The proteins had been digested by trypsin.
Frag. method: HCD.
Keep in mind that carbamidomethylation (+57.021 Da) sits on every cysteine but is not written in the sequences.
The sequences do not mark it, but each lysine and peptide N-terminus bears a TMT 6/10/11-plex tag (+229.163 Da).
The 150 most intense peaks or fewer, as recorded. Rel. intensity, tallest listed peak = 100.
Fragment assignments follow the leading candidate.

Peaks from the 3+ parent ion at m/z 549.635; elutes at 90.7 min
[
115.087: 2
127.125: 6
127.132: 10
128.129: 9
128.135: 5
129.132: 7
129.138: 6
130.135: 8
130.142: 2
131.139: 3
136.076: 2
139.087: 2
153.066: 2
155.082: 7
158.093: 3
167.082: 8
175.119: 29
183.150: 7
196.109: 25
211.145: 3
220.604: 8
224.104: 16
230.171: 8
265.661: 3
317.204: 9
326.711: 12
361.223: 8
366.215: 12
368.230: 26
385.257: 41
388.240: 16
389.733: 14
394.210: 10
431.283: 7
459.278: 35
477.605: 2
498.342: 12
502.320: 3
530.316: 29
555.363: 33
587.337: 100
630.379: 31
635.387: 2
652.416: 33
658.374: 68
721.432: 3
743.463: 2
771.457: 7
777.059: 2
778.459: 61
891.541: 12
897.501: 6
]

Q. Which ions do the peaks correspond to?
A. y1 +R at 175.119, y3 +PL at 385.257, y4 +L at 498.342, y5 +G at 555.363, y6 +P at 652.416, y6 2+ at 326.711, b1 +S at 317.204, b2 +A at 388.240, b3 +A at 459.278, b4 +A at 530.316, b5 +G at 587.337, b6 +A at 658.374, b7 +L at 771.457, y1-NH3 at 158.093, y3-NH3 at 368.230, y6-NH3 at 635.387, y7-H3PO4 at 721.432, y7-H3PO4 2+ at 361.223, y8-H3PO4 at 778.459, y8-H3PO4 2+ at 389.733, y9-H3PO4 at 891.541, b9-H3PO4 at 897.501, a3 at 431.283, a4 at 502.320, a6 at 630.379, a7 at 743.463, int. PG at 155.082, int. LP-CO at 183.150, int. LP at 211.145, cleaved tag at 230.171, reporter at 127.125, reporter at 127.132, reporter at 128.129, reporter at 128.135, reporter at 129.132, reporter at 129.138, reporter at 130.135, reporter at 130.142, reporter at 131.139

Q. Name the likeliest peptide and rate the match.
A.
- SAAAGALGS(ph)PGLPLR	very strong

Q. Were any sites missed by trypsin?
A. No, none.

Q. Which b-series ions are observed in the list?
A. b1, b2, b3, b4, b5, b6 and b7.

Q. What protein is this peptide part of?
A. Liprin-alpha-3 (Ppfia3, P60469), residues 1156 to 1170.

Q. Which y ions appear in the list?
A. y1, y3, y4, y5 and y6.